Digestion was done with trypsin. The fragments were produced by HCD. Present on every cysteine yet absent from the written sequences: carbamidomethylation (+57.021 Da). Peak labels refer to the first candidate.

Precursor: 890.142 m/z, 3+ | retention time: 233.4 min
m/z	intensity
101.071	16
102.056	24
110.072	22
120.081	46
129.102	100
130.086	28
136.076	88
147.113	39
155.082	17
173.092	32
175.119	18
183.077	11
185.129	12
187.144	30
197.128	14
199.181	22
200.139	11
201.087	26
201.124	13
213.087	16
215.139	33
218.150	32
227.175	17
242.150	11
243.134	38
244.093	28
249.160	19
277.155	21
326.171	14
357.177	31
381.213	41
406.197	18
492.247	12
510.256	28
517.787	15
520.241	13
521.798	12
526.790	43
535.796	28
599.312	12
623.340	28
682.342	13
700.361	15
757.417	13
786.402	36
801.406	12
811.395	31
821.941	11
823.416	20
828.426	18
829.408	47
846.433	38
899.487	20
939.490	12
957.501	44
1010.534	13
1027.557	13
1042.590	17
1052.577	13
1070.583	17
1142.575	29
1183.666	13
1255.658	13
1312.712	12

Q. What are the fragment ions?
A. 101.071 immonium Q; 102.056 a1; 129.102 y1-18; 130.086 y1-17; 136.076 immonium Y; 147.113 y1; 173.092 a2; 183.077 b2-18; 185.129 int AL; 187.144 int TI-28; 197.128 int TI-18; 199.181 int LL-28; 200.139 y2-18; 201.087 b2; 201.124 y2-17; 215.139 int TI; 218.150 y2; 227.175 int LL; 242.150 int QL; 243.134 int LE; 244.093 int DQ; 249.160 int LY-28; 277.155 int LY; 357.177 int IDQ; 381.213 y3; 406.197 b7-18^2+; 492.247 y4-18; 510.256 y4; 520.241 int DQLY; 526.790 b9-18^2+; 535.796 b9^2+; 599.312 b5; 623.340 y5; 700.361 b6; 786.402 y6; 801.406 a7; 811.395 b7-18; 829.408 b7; 899.487 y7; 939.490 b8-18; 957.501 b8; 1042.590 a9; 1052.577 b9-18; 1070.583 b9; 1142.575 y9; 1183.666 b10; 1255.658 y10; 1312.712 b11

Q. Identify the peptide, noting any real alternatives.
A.
- EALERTEKLLETIDQLYLEYAK (very strong, 99%)